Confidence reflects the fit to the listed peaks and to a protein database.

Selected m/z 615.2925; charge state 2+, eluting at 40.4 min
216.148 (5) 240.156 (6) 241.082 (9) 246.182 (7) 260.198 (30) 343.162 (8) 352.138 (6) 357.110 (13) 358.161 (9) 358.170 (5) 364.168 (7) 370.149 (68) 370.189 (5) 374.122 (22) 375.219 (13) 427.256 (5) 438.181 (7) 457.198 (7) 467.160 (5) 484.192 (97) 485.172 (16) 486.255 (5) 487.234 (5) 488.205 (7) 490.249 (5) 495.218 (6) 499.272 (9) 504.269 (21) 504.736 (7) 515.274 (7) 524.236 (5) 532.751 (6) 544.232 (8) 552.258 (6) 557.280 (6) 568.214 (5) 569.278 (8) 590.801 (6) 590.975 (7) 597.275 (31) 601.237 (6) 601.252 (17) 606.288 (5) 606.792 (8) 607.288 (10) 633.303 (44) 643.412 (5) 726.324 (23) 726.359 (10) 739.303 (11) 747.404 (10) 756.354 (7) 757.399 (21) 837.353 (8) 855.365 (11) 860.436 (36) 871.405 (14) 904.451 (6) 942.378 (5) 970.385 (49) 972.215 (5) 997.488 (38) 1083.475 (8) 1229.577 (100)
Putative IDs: {"(fo)-GFHNIEEDIK": "very likely, 85%"}
Intensity explained: 65% | Backbone bonds with an ion: 8 of 9 | Observed mass: 1228.570 Da | Order not shown by the fragments: G1-F2
Peak identities: 260.198 y2, 352.138 b3-H2O, 358.161 internal-EDI, 370.149 b3, 375.219 y3, 467.160 b4-NH3, 484.192 b4, 486.255 y4-H2O, 487.234 y4-NH3, 490.249 y8-H2O++, 504.269 y4, 569.278 a5, 597.275 b5, 606.288 precursor-H2O++, 606.792 precursor-NH3++, 633.303 y5, 726.324 b6, 837.353 b7-H2O, 855.365 b7, 860.436 y7, 970.385 b8, 997.488 y8, 1083.475 b9, 1229.577 precursor

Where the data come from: Digestion enzyme: trypsin. The measurements were made on timsTOF Pro.